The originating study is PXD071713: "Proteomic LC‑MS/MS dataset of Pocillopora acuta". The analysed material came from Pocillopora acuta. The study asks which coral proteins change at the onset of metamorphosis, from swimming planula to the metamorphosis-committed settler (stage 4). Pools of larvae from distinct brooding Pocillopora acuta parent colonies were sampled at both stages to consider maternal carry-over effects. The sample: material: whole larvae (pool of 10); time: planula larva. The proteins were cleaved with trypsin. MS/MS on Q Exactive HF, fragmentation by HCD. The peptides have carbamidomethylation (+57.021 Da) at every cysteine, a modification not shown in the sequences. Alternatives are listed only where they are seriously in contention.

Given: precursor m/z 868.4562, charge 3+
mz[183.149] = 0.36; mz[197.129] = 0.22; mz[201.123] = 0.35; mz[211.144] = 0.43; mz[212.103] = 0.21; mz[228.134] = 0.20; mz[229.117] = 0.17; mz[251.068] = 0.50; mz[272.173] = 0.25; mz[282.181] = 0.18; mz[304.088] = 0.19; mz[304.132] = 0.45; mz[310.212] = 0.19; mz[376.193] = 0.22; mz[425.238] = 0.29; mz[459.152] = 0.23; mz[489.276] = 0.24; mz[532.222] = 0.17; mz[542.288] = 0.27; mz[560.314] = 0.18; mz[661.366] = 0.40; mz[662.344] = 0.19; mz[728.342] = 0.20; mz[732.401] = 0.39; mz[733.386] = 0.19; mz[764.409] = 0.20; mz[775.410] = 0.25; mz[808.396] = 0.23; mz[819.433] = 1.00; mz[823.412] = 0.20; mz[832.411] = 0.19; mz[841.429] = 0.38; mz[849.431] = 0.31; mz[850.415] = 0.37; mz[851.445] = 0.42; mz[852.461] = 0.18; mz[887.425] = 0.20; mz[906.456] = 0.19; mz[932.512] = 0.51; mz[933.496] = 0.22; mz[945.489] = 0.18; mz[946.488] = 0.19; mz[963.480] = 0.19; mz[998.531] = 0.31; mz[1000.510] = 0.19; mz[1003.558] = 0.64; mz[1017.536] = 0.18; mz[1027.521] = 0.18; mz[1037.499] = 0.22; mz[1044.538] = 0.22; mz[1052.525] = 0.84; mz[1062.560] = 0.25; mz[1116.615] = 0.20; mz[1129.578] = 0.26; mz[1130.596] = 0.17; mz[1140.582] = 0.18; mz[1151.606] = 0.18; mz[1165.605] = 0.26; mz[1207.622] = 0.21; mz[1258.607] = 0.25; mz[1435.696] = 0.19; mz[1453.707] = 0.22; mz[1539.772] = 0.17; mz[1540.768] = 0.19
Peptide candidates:
* VTDSEPVIPLVDMGFAISATAINSR (fairly high, 90%)
PTMs: none
Chemical formula: C114H187N29O38S
Monoisotopic mass: 2602.3313 Da
Intensity explained: 34%
Cleavages seen: 14 of 24
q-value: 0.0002
Neutral mass: 2602.347 Da
Order taken from the database: V1-T2, D3-E5, P6-V7, P9-M13, N23-R25
Marked peaks: b2 201.123, int(PVI) 310.212, y3 376.193, int(PLVD) 425.238, y4 489.276, b5 532.222, y5 560.314, y6 661.366, b7 728.342, y7 732.401, y8 819.433, b8-H2O 823.412, b8 841.429, y9 932.512, y10 1003.558, y12 1207.622, b14-H2O 1435.696, b14 1453.707